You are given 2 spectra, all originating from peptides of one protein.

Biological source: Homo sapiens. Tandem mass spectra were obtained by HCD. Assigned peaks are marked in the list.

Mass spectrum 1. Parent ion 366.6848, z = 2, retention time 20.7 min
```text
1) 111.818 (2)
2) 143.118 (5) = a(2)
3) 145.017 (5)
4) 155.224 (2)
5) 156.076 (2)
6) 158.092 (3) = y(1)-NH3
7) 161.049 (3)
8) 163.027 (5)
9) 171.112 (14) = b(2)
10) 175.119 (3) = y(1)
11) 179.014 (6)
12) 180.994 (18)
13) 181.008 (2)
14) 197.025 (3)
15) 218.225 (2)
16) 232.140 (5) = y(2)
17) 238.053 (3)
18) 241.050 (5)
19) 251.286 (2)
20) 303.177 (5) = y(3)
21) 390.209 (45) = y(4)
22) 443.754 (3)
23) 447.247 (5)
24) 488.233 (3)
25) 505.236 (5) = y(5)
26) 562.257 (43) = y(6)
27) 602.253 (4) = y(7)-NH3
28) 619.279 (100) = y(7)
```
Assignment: LGGDSAGR (prob. 99%)

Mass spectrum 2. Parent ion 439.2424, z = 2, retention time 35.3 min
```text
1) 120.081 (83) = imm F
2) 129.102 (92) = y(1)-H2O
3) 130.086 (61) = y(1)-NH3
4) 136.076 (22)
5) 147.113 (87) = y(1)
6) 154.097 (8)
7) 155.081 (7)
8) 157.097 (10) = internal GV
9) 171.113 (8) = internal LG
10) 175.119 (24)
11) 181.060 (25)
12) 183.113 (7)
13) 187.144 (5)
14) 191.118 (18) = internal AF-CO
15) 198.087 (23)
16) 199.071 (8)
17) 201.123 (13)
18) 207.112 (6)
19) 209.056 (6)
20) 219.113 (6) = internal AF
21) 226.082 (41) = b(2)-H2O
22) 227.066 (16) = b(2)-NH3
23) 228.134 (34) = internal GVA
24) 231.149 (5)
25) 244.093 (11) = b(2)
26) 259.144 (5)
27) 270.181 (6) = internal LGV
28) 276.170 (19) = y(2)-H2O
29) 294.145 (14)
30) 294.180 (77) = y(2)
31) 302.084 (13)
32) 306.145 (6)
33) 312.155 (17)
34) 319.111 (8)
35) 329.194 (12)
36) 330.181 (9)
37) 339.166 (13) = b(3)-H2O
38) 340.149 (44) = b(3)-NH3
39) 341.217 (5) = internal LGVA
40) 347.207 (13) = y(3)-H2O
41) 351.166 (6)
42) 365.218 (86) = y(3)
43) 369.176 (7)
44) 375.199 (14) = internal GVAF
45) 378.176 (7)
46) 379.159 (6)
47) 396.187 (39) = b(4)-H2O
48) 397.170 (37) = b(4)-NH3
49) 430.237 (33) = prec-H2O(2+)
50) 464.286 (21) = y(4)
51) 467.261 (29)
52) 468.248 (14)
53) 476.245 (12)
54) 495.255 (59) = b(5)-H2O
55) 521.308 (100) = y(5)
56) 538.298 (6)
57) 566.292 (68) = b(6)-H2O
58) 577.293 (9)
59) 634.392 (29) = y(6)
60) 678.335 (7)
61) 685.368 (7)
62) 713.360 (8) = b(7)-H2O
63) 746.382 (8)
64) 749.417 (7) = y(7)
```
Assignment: QDLGVAFK (prob. 99%)

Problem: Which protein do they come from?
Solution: Heterogeneous nuclear ribonucleoprotein U (HNRNPU, Q00839).

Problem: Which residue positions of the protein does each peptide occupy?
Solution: LGGDSAGR (62-69), QDLGVAFK (426-433).

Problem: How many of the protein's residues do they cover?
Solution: 16 of 825 residues; coverage 2%.